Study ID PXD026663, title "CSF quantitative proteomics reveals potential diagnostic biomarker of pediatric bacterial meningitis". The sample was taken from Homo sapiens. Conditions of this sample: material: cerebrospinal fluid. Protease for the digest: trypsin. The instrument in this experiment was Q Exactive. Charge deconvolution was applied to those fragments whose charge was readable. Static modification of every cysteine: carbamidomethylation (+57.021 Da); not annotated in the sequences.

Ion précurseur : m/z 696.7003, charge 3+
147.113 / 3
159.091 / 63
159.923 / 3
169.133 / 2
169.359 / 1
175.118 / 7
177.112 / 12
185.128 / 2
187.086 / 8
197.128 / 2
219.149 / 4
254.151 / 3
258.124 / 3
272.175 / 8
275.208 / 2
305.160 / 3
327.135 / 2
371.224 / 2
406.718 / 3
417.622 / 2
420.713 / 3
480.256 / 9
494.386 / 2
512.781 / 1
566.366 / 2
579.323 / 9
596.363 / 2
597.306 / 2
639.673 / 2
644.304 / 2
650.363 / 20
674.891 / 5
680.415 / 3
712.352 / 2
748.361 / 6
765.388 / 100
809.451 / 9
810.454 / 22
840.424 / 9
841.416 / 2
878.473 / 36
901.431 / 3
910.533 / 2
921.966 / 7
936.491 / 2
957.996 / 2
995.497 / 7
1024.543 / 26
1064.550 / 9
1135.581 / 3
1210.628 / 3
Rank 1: GATDNKGPVLAWIN[Deamidated]AVSAFR
Conf.: confident
Also possible: none found
Modifications: deamidation on N14 | Formula: C94H146N26O28 | Calculated mass: 2087.0800 Da | Error: -0.4 ppm | Intensity explained: 74% | Source protein: Beta-Ala-His dipeptidase (CNDP1, Q96KN2) | Protein positions: 162-181 | Species: Homo sapiens | Precursor neutral mass: 2087.079 Da | Residues whose order the peaks leave open: G1-G7, P8-V9, S17-F19
Peak identities: 159.091 = imm(W), 169.133 = int. PV-CO, 175.118 = y1, 185.128 = int. LA, 197.128 = int. PV, 254.151 = int. GPV, 258.124 = int. AW, 305.160 = y2-NH3, 327.135 = b4-H2O, 420.713 = b9^2, 480.256 = y4, 512.781 = b11^2, 579.323 = y5, 597.306 = b12-NH3^2, 644.304 = b7, 650.363 = y6, 680.415 = int. PVLAWI, 748.361 = y7-NH3, 765.388 = y7, 840.424 = b9, 878.473 = y8, 936.491 = b10-NH3, 1024.543 = b11, 1064.550 = y9, 1135.581 = y10, 1210.628 = b12